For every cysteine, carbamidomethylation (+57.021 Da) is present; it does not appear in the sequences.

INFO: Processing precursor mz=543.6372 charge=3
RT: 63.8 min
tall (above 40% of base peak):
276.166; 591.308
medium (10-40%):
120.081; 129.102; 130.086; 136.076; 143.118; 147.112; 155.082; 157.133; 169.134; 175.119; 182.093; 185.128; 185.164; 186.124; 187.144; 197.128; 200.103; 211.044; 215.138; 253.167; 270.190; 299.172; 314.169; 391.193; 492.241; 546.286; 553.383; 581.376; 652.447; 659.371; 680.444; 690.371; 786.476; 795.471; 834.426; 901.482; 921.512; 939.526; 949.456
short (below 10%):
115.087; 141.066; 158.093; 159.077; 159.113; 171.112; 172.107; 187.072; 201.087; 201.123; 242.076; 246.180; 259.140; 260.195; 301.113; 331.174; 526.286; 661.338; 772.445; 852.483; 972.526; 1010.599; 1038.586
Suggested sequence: IRPTLVDGSVVTDTR (0.99)
Molecular formula: C69H121N21O24; Theoretical neutral mass: 1627.8893 Da; Mass error: +0.3 ppm; Bond coverage: 11 of 14; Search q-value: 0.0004; Precursor neutral mass: 1627.890 Da
Peak assignments: y2 at 276.166, y5 at 591.308, b5 at 581.376, y4 at 492.241, b9-H2O at 921.512, y1 at 175.119, int TL-CO at 187.144, b2-NH3 at 253.167, b9 at 939.526, b6 at 680.444, b7 at 795.471, int TL at 215.138, int TL-H2O at 197.128, y8 at 834.426, y3 at 391.193, y9 at 949.456, a5 at 553.383, a6 at 652.447, y6 at 690.371, b2 at 270.190, a10 at 1010.599, int VT at 201.123, b8 at 852.483, b10 at 1038.586, y1-NH3 at 158.093, y2-NH3 at 259.140, int PTLVD at 526.286

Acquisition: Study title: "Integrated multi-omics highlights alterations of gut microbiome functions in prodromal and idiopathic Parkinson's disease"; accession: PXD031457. The digesting enzyme was trypsin. The mass spectrometer used for acquisition was Q Exactive HF.